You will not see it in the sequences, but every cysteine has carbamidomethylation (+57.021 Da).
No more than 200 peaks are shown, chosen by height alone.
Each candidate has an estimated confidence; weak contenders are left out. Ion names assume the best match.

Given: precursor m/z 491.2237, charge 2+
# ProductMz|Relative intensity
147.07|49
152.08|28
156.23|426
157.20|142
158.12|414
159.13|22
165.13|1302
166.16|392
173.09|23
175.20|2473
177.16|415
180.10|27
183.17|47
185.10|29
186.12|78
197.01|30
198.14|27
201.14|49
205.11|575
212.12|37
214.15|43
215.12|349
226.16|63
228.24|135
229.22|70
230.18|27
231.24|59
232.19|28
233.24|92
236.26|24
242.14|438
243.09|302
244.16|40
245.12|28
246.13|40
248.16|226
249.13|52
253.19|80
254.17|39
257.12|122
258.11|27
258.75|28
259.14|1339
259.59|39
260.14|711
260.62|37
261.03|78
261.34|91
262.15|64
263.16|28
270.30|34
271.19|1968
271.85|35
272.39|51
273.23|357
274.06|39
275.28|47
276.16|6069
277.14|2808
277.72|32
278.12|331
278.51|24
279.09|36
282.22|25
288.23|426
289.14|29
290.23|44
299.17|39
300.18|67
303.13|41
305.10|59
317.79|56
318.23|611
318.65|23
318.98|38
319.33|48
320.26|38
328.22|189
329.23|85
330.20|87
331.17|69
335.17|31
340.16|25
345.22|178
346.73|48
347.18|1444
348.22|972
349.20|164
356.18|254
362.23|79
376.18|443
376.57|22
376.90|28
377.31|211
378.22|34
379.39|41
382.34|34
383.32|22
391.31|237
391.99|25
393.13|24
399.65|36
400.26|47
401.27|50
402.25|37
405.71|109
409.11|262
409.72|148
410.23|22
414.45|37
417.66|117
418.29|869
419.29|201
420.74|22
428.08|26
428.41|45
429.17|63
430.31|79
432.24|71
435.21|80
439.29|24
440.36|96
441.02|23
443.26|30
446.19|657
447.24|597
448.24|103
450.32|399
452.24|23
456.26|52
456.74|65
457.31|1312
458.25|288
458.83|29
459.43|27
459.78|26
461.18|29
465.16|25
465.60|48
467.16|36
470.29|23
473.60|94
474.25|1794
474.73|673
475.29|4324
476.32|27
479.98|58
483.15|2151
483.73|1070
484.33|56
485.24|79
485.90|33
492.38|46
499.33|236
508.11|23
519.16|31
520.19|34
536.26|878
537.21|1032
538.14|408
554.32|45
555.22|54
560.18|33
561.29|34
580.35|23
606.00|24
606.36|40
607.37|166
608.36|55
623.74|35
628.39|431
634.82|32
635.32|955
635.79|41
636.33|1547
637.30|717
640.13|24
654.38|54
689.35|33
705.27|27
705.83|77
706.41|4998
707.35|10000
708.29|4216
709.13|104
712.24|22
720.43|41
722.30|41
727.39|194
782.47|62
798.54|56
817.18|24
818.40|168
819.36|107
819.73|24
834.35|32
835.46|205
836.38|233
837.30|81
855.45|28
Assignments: 376.18 = y4, 536.26 = y5, 635.32 = y6, 318.23 = y6 2+, 706.41 = y7, 276.16 = b2, 347.18 = b3, 446.19 = b4, 835.46 = b8, 259.14 = b2-NH3, 248.16 = a2
Best match: FQAVCGGDK
Estimated confidence: 0.99
PTMs: only the fixed ones
Chemical formula: C41H64N12O14S
Monoisotopic mass: 980.4386 Da
Precursor error: -5.8 ppm
Intensity explained: 24%
Bond coverage: 5 of 8
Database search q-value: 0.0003
Order taken from the database: F1-Q2, G6-D8

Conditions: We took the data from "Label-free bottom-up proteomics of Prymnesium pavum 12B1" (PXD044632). Source species: Prymnesium parvum. Experimental condition: strain: 12B1; material: lyophilized cell pellet; extract: tryptic peptides (urea/SDS lysate). Protease used: trypsin. Data were collected with CID fragmentation on Orbitrap Fusion. Fragment tolerance: 0.5 m/z.